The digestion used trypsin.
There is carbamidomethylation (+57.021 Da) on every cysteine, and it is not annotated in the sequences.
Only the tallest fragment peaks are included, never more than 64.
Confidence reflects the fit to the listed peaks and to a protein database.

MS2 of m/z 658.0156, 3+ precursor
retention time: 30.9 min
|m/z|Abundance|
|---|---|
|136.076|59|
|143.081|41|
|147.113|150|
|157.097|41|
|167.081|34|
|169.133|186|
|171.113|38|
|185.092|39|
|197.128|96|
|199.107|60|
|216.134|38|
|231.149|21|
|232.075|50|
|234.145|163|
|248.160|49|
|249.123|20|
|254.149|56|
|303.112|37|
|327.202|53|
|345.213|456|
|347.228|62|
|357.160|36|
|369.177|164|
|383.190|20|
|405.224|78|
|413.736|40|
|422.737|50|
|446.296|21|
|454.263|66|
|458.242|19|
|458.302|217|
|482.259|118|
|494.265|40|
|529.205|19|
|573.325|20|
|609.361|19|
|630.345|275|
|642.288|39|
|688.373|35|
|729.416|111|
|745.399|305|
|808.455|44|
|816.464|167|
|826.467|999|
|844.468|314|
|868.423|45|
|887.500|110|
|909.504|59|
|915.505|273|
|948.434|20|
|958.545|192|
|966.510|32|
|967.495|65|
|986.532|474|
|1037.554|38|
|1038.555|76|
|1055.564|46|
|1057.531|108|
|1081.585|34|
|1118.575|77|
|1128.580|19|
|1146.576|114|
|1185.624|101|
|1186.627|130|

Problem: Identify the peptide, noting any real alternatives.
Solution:
- FTRPSVGVAACPVGDLPTK, probability 99%

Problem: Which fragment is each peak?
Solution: 147.113: y1, 248.160: y2, 345.213: y3, 458.302: y4, 573.325: y5, 630.345: y6, 729.416: y7, 826.467: y8, 413.736: y8^2, 1057.531: y10, 1128.580: y11, 249.123: b2, 405.224: b3, 688.373: b6, 745.399: b7, 844.468: b8, 422.737: b8^2, 915.505: b9, 986.532: b10, 1146.576: b11, 327.202: y3-18, 808.455: y8-18, 958.545: a10, 1118.575: a11, 143.081: internal AA, 157.097: internal VG, 167.081: internal PS-18, 169.133: internal PV-28, 171.113: internal VA, 185.092: internal PS, 197.128: internal PV, 199.107: internal PT, 232.075: internal AC, 254.149: internal PVG, 303.112: internal AAC, 357.160: internal CPV, 369.177: internal PVGD, 383.190: internal GDLP, 482.259: internal PVGDL
Likely also present: KFEGEIYVLSK [z=2] - 234.145: y2, 347.228: y3, 446.296: y4, 609.361: y5, 1037.554: y9